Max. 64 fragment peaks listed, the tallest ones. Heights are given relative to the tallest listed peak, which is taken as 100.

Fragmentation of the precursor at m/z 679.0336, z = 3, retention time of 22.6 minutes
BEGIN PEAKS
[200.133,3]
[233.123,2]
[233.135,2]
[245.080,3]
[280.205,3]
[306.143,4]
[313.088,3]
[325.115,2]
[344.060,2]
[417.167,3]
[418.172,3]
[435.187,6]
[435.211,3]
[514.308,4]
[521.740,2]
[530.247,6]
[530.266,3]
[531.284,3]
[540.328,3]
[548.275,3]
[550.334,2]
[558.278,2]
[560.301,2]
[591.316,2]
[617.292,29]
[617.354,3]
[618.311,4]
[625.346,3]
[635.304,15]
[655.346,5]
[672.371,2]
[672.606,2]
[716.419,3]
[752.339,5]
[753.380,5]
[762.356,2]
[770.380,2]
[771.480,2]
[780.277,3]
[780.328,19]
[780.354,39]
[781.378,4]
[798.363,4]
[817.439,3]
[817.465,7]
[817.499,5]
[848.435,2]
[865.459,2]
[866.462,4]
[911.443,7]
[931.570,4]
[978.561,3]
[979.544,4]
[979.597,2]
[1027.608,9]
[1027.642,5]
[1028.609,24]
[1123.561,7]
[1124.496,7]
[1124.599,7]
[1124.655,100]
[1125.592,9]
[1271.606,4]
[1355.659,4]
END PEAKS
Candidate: [+57.0215]-FETLSYLPPLTVEDLLK
ID confidence: 70%
Precursor neutral mass: 2034.079 Da
Peak identities: {"y10": 1124.655, "b6-H2O": 780.354, "b5-H2O": 617.292, "b5": 635.304, "y9": 1027.608, "y7": 817.465, "b7": 911.443, "b3": 435.187, "y9++": 514.308, "b6": 798.363, "a2": 306.143, "y5": 617.354, "b4-H2O": 530.266, "y6": 716.419, "b4": 548.275}

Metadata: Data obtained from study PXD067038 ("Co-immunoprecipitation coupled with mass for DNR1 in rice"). Source organism: Oryza sativa. Sample details: strain: Zhonghua 11; genotype: pAct::DNR1-Flag transgenic; treatment: anti-Flag co-immunoprecipitation of DNR1-Flag; extract: anti-Flag immunoprecipitate, gel band. The proteins underwent trypsin digestion. Acquisition: CID on autoflex.